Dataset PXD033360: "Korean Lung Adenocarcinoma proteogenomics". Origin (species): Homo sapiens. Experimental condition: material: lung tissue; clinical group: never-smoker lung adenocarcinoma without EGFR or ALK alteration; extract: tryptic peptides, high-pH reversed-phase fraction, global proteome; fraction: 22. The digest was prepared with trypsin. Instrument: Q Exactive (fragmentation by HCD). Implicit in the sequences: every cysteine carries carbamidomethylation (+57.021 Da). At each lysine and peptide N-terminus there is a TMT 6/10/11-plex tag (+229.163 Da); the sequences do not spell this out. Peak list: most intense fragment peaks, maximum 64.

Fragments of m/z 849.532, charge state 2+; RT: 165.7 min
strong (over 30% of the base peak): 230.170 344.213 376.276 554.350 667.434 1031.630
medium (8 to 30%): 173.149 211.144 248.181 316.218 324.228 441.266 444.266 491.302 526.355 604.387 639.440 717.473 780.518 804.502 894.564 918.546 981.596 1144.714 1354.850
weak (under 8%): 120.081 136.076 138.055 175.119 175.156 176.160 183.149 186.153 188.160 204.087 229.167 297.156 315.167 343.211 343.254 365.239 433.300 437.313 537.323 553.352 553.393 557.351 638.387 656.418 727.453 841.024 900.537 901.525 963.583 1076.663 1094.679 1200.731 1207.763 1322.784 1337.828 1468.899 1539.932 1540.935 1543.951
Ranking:
#1 NPLIINSIIDK [firm, 99%]
PTMs: only the fixed ones; Monoisotopic mass: 1697.0493 Da; Matched intensity: 83%; Cleavages seen: 10 of 10; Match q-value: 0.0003; Measured neutral mass: 1697.049 Da; Order not fixed by the main ion series: none
What each peak is:
ion	m/z
internal PL-CO	183.149
internal PL	211.144
cleaved tag	230.170
internal INS-H2O	297.156
internal INS	315.167
a1	316.218
internal PLI	324.228
b1	344.213
y1	376.276
internal PLII	437.313
b2	441.266
y2	491.302
a3	526.355
b3-NH3	537.323
b3	554.350
y3	604.387
internal PLIINS	638.387
a4	639.440
b4	667.434
y4	717.473
b5	780.518
y5	804.502
prec-NH3 2+	841.024
b6	894.564
y6-H2O	900.537
y6-NH3	901.525
y6	918.546
b7-H2O	963.583
b7	981.596
y7	1031.630
b8-H2O	1076.663
b8	1094.679
y8	1144.714
b9	1207.763
b10	1322.784
y10-NH3	1337.828
y10	1354.850